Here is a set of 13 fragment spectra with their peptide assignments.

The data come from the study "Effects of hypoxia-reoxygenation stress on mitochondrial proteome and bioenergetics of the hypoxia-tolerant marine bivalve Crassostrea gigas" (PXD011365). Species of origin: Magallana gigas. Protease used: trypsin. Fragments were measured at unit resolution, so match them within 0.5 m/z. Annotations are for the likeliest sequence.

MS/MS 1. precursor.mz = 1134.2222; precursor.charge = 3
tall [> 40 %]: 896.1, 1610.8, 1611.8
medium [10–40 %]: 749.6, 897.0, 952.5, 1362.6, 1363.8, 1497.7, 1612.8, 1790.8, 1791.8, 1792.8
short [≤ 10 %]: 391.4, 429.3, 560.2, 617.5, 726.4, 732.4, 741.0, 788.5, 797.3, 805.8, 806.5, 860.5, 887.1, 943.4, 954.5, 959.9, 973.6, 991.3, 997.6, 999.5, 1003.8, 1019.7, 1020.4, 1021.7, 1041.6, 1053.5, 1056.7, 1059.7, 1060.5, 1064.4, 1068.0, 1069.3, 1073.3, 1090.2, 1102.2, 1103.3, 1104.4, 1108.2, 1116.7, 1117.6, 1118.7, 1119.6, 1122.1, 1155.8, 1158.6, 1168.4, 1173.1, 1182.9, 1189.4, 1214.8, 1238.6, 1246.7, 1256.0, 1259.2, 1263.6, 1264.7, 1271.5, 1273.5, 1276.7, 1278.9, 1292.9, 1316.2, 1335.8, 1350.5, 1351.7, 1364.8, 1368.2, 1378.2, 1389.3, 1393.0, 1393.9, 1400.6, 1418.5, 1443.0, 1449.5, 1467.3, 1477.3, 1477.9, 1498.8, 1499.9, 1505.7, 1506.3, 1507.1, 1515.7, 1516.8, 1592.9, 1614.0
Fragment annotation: y6 at 732.4, b13^2+ at 749.6, y7 at 860.5, y15^2+ at 896.1, y16^2+ at 952.5, b8 at 954.5, y8 at 973.6, b9 at 1053.5, y19-18^2+ at 1108.2, y9-17 at 1119.6, b11-17 at 1238.6, y11 at 1362.6, y11 13C at 1363.8, b13 at 1497.7, b13 13C at 1498.8, b14 at 1610.8, b14 13C at 1611.8, y15 at 1790.8, y15 13C at 1791.8
Best match: YAQNNLHIVDSLEIPTDDPEYIQDLIDTR
Confidence: 0.99
Close rivals: none found
Molecular formula: C149H230N38O53

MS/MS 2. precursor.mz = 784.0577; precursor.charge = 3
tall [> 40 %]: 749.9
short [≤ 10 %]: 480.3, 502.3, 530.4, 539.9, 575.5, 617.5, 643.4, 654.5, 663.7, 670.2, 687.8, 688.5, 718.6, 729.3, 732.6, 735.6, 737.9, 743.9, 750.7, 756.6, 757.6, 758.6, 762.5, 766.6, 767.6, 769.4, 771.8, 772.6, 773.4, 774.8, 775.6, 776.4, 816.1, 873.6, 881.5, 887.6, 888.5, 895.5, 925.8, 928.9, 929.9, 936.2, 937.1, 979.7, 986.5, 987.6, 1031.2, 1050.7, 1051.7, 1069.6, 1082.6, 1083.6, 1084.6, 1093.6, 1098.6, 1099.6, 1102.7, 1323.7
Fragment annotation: y17^2+ at 936.2, b18^2+ at 979.7, y19^2+ at 1050.7
Best match: HLNDPSTEIAASQVLMLHMDK
Confidence: 0.90
Close rivals: none found
Molecular formula: C100H164N28O33S2

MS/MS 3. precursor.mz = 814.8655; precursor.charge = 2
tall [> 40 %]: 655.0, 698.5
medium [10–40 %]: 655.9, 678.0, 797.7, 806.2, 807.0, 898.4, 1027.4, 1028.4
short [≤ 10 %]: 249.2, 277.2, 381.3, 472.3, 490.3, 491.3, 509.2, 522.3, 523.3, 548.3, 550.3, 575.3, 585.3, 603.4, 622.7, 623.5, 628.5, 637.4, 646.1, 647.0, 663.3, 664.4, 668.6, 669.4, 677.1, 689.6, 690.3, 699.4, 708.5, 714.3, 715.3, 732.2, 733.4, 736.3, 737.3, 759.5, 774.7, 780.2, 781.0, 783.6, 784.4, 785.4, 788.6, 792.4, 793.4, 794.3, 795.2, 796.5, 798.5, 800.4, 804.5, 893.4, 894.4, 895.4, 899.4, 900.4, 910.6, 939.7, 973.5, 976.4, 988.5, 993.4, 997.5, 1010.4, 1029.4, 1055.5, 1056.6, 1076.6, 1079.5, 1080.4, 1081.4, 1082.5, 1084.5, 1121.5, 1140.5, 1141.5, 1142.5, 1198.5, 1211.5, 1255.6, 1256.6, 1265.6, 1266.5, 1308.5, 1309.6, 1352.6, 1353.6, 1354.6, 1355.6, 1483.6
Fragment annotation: a2 at 249.2, b2 at 277.2, a5 at 522.3, y4 at 548.3, b5 at 550.3, y5 at 663.3, y5 13C at 664.4, y11^2+ at 677.1, b6 at 736.3, y6 at 792.4, y7 at 893.4, y8 at 1079.5, y10 at 1265.6, y11 at 1352.6
Best match: YISGEWTEDQC(cam)LK
Confidence: 0.90
Close rivals: none found
Molecular formula: C71H105N17O25S

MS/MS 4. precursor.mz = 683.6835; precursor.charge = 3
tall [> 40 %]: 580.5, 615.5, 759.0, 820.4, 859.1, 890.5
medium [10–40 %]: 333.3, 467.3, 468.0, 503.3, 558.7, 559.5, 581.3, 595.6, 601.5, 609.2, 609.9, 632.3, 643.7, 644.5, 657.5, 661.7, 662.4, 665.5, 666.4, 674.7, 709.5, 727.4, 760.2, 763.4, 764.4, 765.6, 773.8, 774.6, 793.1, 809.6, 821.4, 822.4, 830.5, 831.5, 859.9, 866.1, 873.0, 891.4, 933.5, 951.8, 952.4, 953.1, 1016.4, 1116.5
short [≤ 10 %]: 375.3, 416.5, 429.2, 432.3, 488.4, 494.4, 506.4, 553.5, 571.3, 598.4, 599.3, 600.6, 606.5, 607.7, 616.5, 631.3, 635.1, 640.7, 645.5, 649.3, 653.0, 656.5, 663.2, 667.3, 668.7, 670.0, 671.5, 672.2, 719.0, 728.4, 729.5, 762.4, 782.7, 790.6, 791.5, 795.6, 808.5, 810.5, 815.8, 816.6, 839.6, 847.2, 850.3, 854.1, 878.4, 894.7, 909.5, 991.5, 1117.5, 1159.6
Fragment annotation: y2 at 333.3, y3 at 432.3, y8^2+ or b4-18 at 467.3, b8^2+ at 494.4, y4 at 503.3, y10-18^2+ at 571.3, y10^2+ at 580.5, b5 at 598.4, b10^2+ at 615.5, y5 at 632.3, b12^2+ at 709.5, b6 at 727.4, b6 13C at 728.4, y6 at 763.4, y6 13C at 764.4, b14^2+ at 809.6, y7 at 820.4, y7 13C at 821.4, y14^2+ at 847.2, b15^2+ at 859.1, b7 at 890.5, b7 13C at 891.4, y8 at 933.5, b9 at 1116.5, b9 13C at 1117.5, y10 at 1159.6
Best match: KVEQLEYPELGMEAVWK
Confidence: 0.99
Close rivals: none found
Molecular formula: C94H145N21O28S

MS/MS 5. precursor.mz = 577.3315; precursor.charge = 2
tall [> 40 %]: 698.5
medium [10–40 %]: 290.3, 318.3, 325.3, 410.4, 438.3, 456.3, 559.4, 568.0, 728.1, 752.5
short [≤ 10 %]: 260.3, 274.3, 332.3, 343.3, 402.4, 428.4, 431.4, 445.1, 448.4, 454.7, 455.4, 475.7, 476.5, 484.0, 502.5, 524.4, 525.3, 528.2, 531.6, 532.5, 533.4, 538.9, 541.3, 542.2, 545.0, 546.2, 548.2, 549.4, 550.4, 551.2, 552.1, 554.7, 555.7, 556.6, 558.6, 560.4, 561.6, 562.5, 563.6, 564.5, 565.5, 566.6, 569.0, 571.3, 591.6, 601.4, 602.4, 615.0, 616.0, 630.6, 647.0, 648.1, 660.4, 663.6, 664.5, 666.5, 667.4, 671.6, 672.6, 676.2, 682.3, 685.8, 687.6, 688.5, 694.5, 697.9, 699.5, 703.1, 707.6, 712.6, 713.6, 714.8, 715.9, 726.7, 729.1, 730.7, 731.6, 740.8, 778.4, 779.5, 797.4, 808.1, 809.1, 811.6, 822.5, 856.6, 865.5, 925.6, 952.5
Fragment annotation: b3-18 at 325.3, y3 at 332.3, b3 at 343.3, b4-18 at 438.3, b4 at 456.3, prec-18^2+ at 568.0, y7 at 698.5, y7 13C at 699.5, y8 at 811.6, b8 at 822.5, y9 at 925.6
Best match: EVNIPVGIQGK
Confidence: 0.99
Close rivals: none found
Molecular formula: C51H88N14O16

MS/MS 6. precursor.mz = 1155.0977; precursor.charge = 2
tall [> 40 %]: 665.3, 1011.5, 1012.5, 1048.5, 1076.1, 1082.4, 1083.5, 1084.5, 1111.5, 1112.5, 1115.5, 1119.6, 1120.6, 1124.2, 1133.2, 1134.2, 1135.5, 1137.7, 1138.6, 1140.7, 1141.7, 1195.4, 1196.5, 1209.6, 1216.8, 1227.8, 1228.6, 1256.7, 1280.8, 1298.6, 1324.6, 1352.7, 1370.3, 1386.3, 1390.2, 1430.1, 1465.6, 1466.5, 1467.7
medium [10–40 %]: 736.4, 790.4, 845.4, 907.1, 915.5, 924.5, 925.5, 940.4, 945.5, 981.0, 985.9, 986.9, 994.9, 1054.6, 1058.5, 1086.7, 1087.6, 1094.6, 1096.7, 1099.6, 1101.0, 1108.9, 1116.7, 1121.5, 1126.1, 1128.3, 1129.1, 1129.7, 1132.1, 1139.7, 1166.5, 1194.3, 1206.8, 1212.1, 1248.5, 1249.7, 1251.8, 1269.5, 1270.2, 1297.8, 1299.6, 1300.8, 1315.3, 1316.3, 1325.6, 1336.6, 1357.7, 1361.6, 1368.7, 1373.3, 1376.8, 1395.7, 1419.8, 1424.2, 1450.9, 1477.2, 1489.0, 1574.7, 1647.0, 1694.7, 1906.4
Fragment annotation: y5 at 665.3, y6 at 736.4, b8 at 915.5, y8 at 924.5, y8 13C at 925.5, y9 at 1011.5, y10 at 1082.4, y11 at 1195.4, b12 at 1298.6, b12 13C at 1299.6, b13-17 at 1368.7, y14 at 1465.6
Best match: FQQLVDIAAQIASGMAFLEEK
Confidence: 0.90
Close rivals: none found
Molecular formula: C104H165N25O32S

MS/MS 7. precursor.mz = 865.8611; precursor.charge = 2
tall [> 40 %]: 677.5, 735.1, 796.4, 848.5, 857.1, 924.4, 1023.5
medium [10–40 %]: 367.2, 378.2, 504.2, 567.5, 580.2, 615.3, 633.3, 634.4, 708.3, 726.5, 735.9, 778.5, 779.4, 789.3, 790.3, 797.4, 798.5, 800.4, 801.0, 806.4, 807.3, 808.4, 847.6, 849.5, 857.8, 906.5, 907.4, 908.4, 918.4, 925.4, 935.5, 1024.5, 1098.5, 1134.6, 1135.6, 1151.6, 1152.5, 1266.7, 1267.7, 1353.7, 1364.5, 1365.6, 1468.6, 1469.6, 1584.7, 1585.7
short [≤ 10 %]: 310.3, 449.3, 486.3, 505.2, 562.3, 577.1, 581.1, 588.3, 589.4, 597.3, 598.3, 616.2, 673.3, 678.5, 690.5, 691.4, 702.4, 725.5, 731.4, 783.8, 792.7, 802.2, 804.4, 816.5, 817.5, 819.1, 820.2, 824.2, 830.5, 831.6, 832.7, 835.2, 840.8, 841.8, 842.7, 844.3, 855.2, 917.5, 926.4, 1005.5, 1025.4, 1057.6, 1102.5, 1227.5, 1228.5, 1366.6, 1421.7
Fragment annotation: y2 at 310.3, y3 at 367.2, b3 at 378.2, y4-18 at 486.3, y4 at 504.2, y4 13C at 505.2, b5-18 at 562.3, b5 at 580.2, b5 13C at 581.1, y5-18 at 615.3, y5 at 633.3, y5 13C at 634.4, y11^2+ at 677.5, b6 at 708.3, y12^2+ at 735.1, b7-18 at 789.3, b7-17 at 790.3, y6 at 796.4, y6 13C at 797.4, y13^2+ at 800.4, b7 at 807.3, prec-18^2+ at 857.1, y7-17 or a8 at 907.4, b8-18 at 917.5, b8-17 at 918.4, y7 at 924.4, y7 13C at 925.4, b8 at 935.5, y8-18 at 1005.5, y8 at 1023.5, y8 13C at 1024.5, b9 at 1098.5, y9 at 1151.6, y9 13C at 1152.5, b10 at 1227.5, b10 13C at 1228.5, y10 at 1266.7, y10 13C at 1267.7, y11 at 1353.7, b11 at 1364.5, b11 13C at 1365.6, b12 at 1421.7, y12 at 1468.6, y12 13C at 1469.6, b13 at 1584.7, b13 13C at 1585.7
Best match: MMDSDQVQYEHGYK
Confidence: 0.99
Close rivals: none found
Molecular formula: C73H107N19O26S2

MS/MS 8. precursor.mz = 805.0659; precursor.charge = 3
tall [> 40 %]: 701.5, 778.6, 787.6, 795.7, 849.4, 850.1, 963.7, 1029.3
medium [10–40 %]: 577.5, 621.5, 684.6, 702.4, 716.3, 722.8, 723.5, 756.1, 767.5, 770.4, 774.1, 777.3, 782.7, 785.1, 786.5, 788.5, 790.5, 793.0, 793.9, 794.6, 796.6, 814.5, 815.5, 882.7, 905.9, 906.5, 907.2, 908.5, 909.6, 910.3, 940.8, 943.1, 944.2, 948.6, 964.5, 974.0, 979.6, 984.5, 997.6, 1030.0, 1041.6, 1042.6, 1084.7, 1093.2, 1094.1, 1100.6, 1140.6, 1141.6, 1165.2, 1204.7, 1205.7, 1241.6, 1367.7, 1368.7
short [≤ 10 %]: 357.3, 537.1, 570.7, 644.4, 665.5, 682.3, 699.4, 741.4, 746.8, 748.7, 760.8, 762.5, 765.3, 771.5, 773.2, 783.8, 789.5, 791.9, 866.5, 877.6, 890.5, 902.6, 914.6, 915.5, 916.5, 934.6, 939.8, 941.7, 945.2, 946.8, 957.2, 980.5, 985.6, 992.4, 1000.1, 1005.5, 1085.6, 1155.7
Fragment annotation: b3 at 357.3, y10^2+ or y5-17 at 621.5, b6 at 716.3, y15^2+ at 849.4, y7 at 914.6, y17^2+ at 963.7, y18^2+ at 1029.3, y19^2+ at 1093.2, y9 at 1140.6, y9 13C at 1141.6, b11-17 at 1155.7, y10 at 1241.6
Best match: NNQMDISGNVVTPEEFLQHLK
Confidence: 0.99
Close rivals: none found
Molecular formula: C104H165N29O35S

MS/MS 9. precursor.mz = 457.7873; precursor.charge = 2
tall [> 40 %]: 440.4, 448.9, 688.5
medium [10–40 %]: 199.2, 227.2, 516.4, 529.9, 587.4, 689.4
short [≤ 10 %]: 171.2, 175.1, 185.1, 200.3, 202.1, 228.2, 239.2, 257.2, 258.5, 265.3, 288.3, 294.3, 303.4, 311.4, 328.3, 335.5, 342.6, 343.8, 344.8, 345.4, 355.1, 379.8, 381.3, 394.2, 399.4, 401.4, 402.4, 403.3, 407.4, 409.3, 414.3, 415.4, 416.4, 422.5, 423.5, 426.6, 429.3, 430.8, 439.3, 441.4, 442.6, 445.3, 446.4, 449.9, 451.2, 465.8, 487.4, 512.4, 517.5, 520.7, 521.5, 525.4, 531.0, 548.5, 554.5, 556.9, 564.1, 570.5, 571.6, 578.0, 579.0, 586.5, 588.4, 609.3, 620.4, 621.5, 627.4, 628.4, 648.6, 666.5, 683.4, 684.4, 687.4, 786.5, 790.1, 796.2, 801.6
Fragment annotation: y1 at 175.1, a2 at 199.2, b2 at 227.2, y2 at 288.3, b3 at 328.3, y6^2+ at 344.8, b4-18 at 381.3, b4 at 399.4, y3 at 403.3, prec-18^2+ at 448.9, b5 at 512.4, y4 at 516.4, y4 13C at 517.5, y5 at 587.4, y5 13C at 588.4, b6-18 at 609.3, b6 at 627.4, b6 13C at 628.4, y6 at 688.5, y6 13C at 689.4
Best match: LITALDLR
Confidence: 0.99
Close rivals: none found
Molecular formula: C41H75N11O12

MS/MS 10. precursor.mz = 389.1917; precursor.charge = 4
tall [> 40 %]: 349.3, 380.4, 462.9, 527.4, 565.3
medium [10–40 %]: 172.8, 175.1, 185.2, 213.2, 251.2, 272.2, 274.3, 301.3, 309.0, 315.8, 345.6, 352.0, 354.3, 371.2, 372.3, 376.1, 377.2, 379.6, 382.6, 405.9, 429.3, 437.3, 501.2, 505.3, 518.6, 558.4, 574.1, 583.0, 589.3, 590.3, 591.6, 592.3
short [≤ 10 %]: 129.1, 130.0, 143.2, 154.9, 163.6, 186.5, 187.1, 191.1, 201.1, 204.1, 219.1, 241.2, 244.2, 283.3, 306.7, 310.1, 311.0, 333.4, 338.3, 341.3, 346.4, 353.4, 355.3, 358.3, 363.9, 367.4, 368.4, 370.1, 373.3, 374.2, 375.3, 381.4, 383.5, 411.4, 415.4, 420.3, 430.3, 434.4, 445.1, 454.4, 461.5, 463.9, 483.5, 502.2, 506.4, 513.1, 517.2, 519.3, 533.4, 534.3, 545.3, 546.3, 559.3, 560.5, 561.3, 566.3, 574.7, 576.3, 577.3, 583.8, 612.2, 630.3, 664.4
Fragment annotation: y2 at 204.1, b2 at 244.2, b5^2+ at 251.2, b6^2+ at 315.8, y6^2+ at 349.3, b4 at 372.3, b4 13C at 373.3, y7^2+ at 405.9, b8^2+ at 429.3, y8^2+ at 462.9, b5 at 501.2, y9^2+ at 527.4, y10^2+ or y5-18 at 592.3, b6 at 630.3
Best match: KDGAEENLSKYDGK
Confidence: 0.99
Close rivals: none found
Molecular formula: C65H104N18O26

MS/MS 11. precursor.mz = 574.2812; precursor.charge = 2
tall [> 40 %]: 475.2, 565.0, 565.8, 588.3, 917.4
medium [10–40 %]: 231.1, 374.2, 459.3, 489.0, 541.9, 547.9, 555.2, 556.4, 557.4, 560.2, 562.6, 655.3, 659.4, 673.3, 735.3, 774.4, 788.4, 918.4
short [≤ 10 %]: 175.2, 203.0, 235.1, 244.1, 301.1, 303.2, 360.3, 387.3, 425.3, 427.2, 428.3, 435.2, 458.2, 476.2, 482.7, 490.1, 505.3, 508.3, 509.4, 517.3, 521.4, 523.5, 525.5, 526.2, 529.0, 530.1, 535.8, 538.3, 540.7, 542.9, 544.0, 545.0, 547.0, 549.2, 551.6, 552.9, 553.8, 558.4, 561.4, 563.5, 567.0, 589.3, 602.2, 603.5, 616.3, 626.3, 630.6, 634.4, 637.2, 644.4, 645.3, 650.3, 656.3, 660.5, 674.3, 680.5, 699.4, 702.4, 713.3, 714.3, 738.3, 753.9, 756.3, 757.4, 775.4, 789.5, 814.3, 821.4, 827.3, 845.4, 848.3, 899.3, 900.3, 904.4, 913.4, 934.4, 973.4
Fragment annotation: y1 at 175.2, a2 at 203.0, b2 at 231.1, y2 at 303.2, y3 at 374.2, y8^2+ at 459.3, y4 at 475.2, y4 13C at 476.2, b5 at 560.2, b5 13C at 561.4, prec-18^2+ at 565.0, y5 at 588.3, y5 13C at 589.3, a6 at 645.3, b6-18 at 655.3, b6-18 13C at 656.3, y6 at 659.4, y6 13C at 660.5, b6 at 673.3, b6 13C at 674.3, b7-18 at 756.3, b7-18 13C at 757.4, b7 at 774.4, b7 13C at 775.4, y7 at 788.4, y7 13C at 789.5, b8-18 at 827.3, b8 at 845.4, y8 at 917.4, y8 13C at 918.4, b9 at 973.4
Best match: TEEEALTAQR
Confidence: 0.99
Close rivals: none found
Molecular formula: C46H78N14O20

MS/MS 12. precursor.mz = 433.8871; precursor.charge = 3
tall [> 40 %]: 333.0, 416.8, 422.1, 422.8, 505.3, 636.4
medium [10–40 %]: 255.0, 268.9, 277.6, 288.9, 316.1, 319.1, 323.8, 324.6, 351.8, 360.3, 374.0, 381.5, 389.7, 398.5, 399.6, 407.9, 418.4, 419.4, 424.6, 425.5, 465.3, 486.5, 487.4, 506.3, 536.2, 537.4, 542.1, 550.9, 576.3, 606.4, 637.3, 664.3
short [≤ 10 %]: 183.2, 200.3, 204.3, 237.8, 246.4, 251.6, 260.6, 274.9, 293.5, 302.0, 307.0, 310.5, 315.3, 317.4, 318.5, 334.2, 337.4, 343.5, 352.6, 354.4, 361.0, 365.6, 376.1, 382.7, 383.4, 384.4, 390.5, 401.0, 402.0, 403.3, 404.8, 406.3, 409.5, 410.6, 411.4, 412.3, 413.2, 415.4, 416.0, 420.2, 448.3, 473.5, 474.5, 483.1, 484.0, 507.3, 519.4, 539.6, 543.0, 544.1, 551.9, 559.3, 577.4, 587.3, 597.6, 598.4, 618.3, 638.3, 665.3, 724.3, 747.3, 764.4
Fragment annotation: b3-18 or y6^2+ at 319.1, b6^2+ at 333.0, b7^2+ at 398.5, y8^2+ or y4 at 418.4, b4 at 465.3, y5 at 505.3, y5 13C at 506.3, b5 at 536.2, y10^2+ at 550.9, y6 at 636.4, y6 13C at 637.3, b6 at 664.3, b6 13C at 665.3, y7 at 764.4
Best match: AQHQAQMSTLGK
Confidence: 0.99
Close rivals: none found
Molecular formula: C53H90N18O18S

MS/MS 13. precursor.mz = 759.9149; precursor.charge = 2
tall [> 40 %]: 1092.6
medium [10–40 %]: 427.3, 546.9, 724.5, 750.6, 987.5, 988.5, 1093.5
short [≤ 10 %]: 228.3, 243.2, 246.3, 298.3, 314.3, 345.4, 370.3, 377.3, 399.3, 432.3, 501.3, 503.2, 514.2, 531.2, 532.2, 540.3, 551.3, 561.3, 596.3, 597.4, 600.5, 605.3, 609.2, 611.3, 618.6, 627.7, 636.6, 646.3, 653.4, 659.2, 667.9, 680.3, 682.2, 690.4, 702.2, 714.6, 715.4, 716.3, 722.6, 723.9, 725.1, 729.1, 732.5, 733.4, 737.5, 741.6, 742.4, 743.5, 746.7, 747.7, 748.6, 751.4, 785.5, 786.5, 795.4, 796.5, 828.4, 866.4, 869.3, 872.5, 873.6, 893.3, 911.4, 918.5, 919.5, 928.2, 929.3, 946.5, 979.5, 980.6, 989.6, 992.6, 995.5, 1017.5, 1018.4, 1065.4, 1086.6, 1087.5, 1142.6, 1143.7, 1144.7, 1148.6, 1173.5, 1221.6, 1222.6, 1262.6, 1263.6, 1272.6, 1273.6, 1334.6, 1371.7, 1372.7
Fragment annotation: b3 at 298.3, a4 at 399.3, b4 at 427.3, y4 at 540.3, y10^2+ at 546.9, y12^2+ at 667.9, y6 or b7 at 724.5, prec-18^2+ at 750.6, b10 at 979.5, b10 13C at 980.6, y9 at 995.5, y10 at 1092.6, y10 13C at 1093.5, b11 at 1142.6, y11 at 1221.6, y11 13C at 1222.6, b13 at 1372.7
Best match: LALEPEAAAIYVMK
Confidence: 0.99
Close rivals: none found
Molecular formula: C70H115N15O20S